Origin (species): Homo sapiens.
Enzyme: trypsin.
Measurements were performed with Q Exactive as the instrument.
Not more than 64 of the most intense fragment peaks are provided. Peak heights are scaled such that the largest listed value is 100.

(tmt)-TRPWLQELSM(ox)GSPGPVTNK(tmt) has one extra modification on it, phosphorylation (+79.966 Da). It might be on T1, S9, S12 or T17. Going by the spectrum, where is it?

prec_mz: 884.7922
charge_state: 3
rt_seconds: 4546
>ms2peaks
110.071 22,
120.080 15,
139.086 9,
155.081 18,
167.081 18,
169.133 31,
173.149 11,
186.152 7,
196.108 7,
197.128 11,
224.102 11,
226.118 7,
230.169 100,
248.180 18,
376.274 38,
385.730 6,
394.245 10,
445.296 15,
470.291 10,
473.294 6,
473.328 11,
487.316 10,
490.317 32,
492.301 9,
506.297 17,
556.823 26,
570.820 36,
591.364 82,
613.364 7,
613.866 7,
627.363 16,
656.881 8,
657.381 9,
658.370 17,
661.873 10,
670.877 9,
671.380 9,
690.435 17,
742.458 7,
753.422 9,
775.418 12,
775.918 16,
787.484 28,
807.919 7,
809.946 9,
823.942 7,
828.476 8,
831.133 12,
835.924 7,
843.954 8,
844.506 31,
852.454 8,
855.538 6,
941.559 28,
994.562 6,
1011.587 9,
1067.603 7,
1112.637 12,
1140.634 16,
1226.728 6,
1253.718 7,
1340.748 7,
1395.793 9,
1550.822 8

With the modification at S12, the peptide reads (tmt)-TRPWLQELSM(ox)GS(ph)PGPVTNK(tmt). Modification at S12 explains b9²⁺ at 670.877 and b9 at 1340.748; modification at S9 does not. Agreement with y3 at 591.364, y5 at 787.484 and y6 at 844.506 is found for S12 but not for T17. Putting the modification on S12 matches b6²⁺ at 506.297, b7²⁺ at 570.820 and b7 at 1140.634; putting it on T1 does not.

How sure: very strong, 98%
Explained peaks: internal-PG at 155.081; internal-PV-CO at 169.133; internal-PV at 197.128; intact tag at 230.169; y1 at 376.274; b4²⁺ at 385.730; y5²⁺ at 394.245; b2-NH3 at 470.291; y2-NH3 at 473.294; b2 at 487.316; y2 at 490.317; b6²⁺ at 506.297; b7²⁺ at 570.820; y3 at 591.364; b8²⁺ at 627.363; b9-H2O²⁺ at 661.873; b9²⁺ at 670.877; b9²⁺ 13C at 671.380; y4 at 690.435; b4-NH3 at 753.422; y5 at 787.484; y6 at 844.506; y7 at 941.559; b6-NH3 at 994.562; b6 at 1011.587; y9-H3PO4 at 1067.603; a7 at 1112.637; b7 at 1140.634; b8 at 1253.718; b9 at 1340.748